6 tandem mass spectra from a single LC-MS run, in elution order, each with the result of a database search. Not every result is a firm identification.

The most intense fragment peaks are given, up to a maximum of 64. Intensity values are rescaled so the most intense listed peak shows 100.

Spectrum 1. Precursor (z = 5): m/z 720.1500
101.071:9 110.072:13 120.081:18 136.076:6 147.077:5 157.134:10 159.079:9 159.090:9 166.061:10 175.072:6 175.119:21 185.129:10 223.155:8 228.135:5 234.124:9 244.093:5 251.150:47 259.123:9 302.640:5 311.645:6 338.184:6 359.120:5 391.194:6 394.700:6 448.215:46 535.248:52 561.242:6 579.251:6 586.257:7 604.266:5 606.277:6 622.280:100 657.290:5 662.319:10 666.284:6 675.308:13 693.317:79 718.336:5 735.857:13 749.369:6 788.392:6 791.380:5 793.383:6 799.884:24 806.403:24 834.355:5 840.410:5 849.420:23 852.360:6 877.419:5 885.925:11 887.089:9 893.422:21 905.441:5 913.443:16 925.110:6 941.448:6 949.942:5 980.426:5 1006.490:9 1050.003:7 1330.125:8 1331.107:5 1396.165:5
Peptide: LHSFESHKDEIFQVQWSPHNETILASSGTDR isolated at M+1, probability 0.90
Formula: C158H235N45O52; Protein match: Histone-binding protein RBBP4 (RBBP4, Q09028); Protein positions: 310-340; Taxon: Homo sapiens; Observed mass: 3595.714 Da (M+1 peak)
Identified fragments: 175.12 is y1 | 391.19 is y3 | 448.22 is y4 | 535.25 is y5 | 622.28 is y6 | 311.65 is y6^2 | 693.32 is y7 | 806.40 is y8 | 749.37 is y14^2 | 885.93 is y16^2 | 877.42 is y23^3 | 251.15 is b2 | 338.18 is b3 | 662.32 is b11^2 | 735.86 is b12^2 | 799.88 is b13^2 | 849.42 is b14^2 | 913.44 is b15^2 | 1006.49 is b16^2 | 1050.00 is b17^2 | 259.12 is y5-H2O^2 | 604.27 is y6-H2O | 302.64 is y6-H2O^2 | 675.31 is y7-H2O | 788.39 is y8-H2O | 394.70 is y8-H2O^2 | 941.45 is y17-NH3^2 | 234.12 is b4-H2O^2 | 840.41 is b14-H2O^2 | 1330.13 is b22-H2O^2 | 223.16 is a2 | 147.08 is int SS-CO | 157.13 is int LA-CO | 175.07 is int SS | 185.13 is int LA | 228.14 is int QV | 244.09 is int NE | 579.25 is int PHNET | 101.07 is imm. Q | 110.07 is imm. H | 120.08 is imm. F | 159.09 is imm. W

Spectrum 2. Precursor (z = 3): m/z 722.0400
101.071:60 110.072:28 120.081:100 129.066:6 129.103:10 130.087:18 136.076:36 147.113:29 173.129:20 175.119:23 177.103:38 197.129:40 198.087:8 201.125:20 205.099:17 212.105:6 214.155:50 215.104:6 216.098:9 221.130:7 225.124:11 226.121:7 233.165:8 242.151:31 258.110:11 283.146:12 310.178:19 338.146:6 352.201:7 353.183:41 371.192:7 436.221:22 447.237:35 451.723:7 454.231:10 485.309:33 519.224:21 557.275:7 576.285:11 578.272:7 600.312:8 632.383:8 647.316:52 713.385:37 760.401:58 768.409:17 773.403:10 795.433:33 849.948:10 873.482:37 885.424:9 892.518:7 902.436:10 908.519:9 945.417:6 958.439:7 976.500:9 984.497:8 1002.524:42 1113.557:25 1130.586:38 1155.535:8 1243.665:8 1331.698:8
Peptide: QLQTFSQSLQELLAEHYK isolated at M+1, probability 0.80; else something else, probability 0.20
Observed mass: 2163.098 Da (M+1 peak)
Identified fragments: 147.11 is y1 | 310.18 is y2 | 447.24 is y3 | 576.29 is y4 | 647.32 is y5 | 760.40 is y6 | 873.48 is y7 | 1002.52 is y8 | 1130.59 is y9 | 1243.67 is y10 | 773.40 is y13^2 | 242.15 is b2 | 129.10 is y1-H2O | 130.09 is y1-NH3 | 1113.56 is y9-NH3 | 225.12 is b2-NH3 | 352.20 is b3-H2O | 353.18 is b3-NH3 | 454.23 is b4-NH3 | 600.31 is b5-H2O | 902.44 is b8-H2O | 101.07 is a1 | 214.16 is a2 | 173.13 is int SL-CO | 198.09 is int SQ-H2O | 201.13 is int SL | 216.10 is int SQ | 258.11 is int QE | 338.15 is int AEH | 371.19 is int LQE | 110.07 is imm. H | 120.08 is imm. F | 136.08 is imm. Y

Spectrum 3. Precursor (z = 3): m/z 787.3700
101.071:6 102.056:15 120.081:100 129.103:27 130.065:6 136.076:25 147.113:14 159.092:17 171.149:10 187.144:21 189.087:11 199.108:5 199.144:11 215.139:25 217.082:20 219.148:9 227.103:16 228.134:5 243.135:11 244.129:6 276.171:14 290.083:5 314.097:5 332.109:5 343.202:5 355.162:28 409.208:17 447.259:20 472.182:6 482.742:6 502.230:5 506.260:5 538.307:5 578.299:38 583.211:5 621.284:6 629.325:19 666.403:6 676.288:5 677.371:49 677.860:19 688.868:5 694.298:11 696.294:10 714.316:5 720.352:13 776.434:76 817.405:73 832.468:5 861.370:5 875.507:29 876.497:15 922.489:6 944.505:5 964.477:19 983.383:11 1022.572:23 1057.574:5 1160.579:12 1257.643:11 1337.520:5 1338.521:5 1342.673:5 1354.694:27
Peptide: SEYSNLC(cam)EPEQFVVVMSNVK isolated at M+1, probability 0.90
Formula: C102H159N25O35S2; Protein match: Protein diaphanous homolog 3 (DIAPH3, Q9NSV4); Protein positions: 775-794; Taxon: Homo sapiens; Observed mass: 2359.088 Da (M+1 peak)
Identified fragments: 147.11 is y1 | 447.26 is y4 | 578.30 is y5 | 677.37 is y6 | 776.43 is y7 | 875.51 is y8 | 1022.57 is y9 | 688.87 is y12^2 | 217.08 is b2 | 694.30 is b6 | 983.38 is b8 | 1337.52 is b11 | 129.10 is y1-H2O | 343.20 is y3-NH3 | 676.29 is b6-H2O | 189.09 is a2 | 171.15 is int VV-CO | 199.11 is int EP-CO | 199.14 is int VV | 227.10 is int EP | 228.13 is int NL | 290.08 is int C(cam)E | 355.16 is int PEQ | 502.23 is int PEQF | 101.07 is imm. Q | 102.06 is imm. E | 120.08 is imm. F | 136.08 is imm. Y | 1338.52 is b11 isotope

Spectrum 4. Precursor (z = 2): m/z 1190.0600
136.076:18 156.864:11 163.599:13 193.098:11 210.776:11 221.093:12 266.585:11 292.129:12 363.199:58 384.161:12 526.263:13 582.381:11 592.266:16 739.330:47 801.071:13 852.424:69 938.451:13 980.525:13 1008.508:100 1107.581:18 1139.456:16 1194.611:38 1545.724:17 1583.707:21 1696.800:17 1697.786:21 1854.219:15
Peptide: YGLGYQLC(cam)DNSVGVLFNDSTR isolated at M+1, probability 0.90
Formula: C103H156N28O35S; Protein match: Serine/threonine-protein kinase PLK1 (PLK1, P53350); Protein positions: 421-441; Taxon: Homo sapiens; Observed mass: 2378.105 Da (M+1 peak)
Identified fragments: 363.20 is y3 | 592.27 is y5 | 739.33 is y6 | 852.42 is y7 | 1008.51 is y9 | 1107.58 is y10 | 1194.61 is y11 | 1583.71 is y14 | 1696.80 is y15 | 221.09 is b2 | 193.10 is a2 | 292.13 is int YQ | 136.08 is imm. Y

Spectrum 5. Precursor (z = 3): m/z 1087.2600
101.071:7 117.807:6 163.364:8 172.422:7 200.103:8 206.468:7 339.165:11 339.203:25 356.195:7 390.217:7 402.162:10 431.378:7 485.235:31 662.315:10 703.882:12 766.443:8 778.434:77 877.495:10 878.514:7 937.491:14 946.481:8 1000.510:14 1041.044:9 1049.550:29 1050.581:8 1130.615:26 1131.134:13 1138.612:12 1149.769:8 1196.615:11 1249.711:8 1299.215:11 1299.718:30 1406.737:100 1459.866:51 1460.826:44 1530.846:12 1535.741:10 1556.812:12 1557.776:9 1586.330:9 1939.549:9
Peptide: LFSDAQPLQPLQVYQ(deam)APLSLATVPHQALGR, probability 0.30; else LFSDAQPLQPLQ(deam)VYQAPLSLATVPHQALGR, probability 0.25; else something else, probability 0.45
Observed mass: 3258.758 Da
Identified fragments (top candidate): 778.43 is y7 | 877.50 is y8 | 1249.71 is y12 | 1459.87 is y14 | 1530.85 is y15 | 1130.62 is y21^2 | 1299.72 is y24^2 | 662.32 is b6 | 1000.51 is b9 | 339.20 is int QPL | 402.16 is int SDAQ | 101.07 is imm. Q

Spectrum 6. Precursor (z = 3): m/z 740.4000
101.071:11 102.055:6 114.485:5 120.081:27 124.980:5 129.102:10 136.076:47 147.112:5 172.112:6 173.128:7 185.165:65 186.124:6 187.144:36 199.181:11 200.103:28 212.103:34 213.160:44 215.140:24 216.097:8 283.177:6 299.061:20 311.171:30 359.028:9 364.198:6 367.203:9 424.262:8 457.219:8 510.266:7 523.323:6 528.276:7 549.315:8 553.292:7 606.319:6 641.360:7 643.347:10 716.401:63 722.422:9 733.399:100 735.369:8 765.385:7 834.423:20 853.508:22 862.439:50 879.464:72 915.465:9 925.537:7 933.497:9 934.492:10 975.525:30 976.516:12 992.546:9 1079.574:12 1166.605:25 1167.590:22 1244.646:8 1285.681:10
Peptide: LVAGSLAGAIAQ(deam)SSIYPMEVLK, probability 0.55; else LVAGSLAGAIAQSSIYPMEVLK isolated at M+1, probability 0.35
Protein match: Mitochondrial adenyl nucleotide antiporter SLC25A25 (SLC25A25, Q6KCM7); Protein positions: 284-305; Taxon: Homo sapiens; Observed mass: 2218.178 Da
Identified fragments (top candidate): 147.11 is y1 | 716.40 is y6 | 879.46 is y7 | 992.55 is y8 | 1079.57 is y9 | 1166.61 is y10 | 213.16 is b2 | 853.51 is b10 | 129.10 is y1-H2O | 862.44 is y7-NH3 | 975.53 is y8-NH3 | 523.32 is b6-H2O | 722.42 is b9-H2O | 185.17 is a2 | 200.10 is int AGA | 216.10 is int AGS | 102.06 is imm. E | 136.08 is imm. Y
Probably co-isolated: TLYVEEVVPNVIEPSFGLGR (3+), giving 215.14 is b2 | 549.32 is y5 | 733.40 is y7 | 834.42 is b7 | 1285.68 is y12

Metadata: The sample analysed here came from Homo sapiens. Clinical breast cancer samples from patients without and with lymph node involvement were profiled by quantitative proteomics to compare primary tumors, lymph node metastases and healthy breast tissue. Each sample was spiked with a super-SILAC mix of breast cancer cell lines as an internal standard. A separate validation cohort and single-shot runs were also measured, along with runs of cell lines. Recorded for this sample: material: cell line. Digested with trypsin. Fragmentation used: HCD.